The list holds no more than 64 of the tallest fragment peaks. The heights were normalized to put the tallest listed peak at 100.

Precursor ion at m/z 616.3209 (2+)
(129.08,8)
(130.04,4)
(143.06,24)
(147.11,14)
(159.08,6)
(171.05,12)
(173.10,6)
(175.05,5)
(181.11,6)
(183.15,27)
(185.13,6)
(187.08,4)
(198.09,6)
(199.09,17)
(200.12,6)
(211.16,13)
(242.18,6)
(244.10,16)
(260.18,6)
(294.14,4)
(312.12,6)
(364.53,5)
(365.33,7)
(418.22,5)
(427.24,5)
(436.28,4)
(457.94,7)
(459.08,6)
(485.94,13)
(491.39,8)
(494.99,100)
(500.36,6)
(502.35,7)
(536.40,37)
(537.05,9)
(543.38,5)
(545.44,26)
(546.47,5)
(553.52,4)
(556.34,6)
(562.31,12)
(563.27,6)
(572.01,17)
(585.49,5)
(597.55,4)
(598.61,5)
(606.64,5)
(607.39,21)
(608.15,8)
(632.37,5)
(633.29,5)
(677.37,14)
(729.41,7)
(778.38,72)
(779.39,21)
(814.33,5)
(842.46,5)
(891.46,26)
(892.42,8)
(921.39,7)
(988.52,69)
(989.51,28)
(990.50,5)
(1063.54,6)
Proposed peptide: AATPITDAC[Carbamidomethyl]AIK, probability 99%
Mods: carbamidomethylation on C9 | Calculated monoisotopic mass: 1230.6278 Da | Cleavages seen: 9 of 11 | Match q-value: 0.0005 | Measured neutral mass: 1230.627 Da | Residues whose order the peaks leave open: C9-A10
What each peak is: 129.08 y1-H2O, 143.06 b2, 147.11 y1, 242.18 y2-H2O, 244.10 b3, 260.18 y2, 436.28 b5-H2O, 485.94 y9-H2O²⁺, 491.39 y4, 494.99 y9²⁺, 536.40 y10-H2O²⁺, 545.44 y10²⁺, 562.31 y5, 563.27 y5 13C, 572.01 y11-H2O²⁺, 607.39 prec-H2O²⁺, 677.37 y6, 778.38 y7, 779.39 y7 13C, 891.46 y8, 892.42 y8 13C, 988.52 y9, 989.51 y9 13C

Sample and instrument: Protein digestion was performed with trypsin. Peptides were fragmented with HCD and the spectra were recorded on Orbitrap Fusion. Fragment m/z values are accurate only to about 0.5.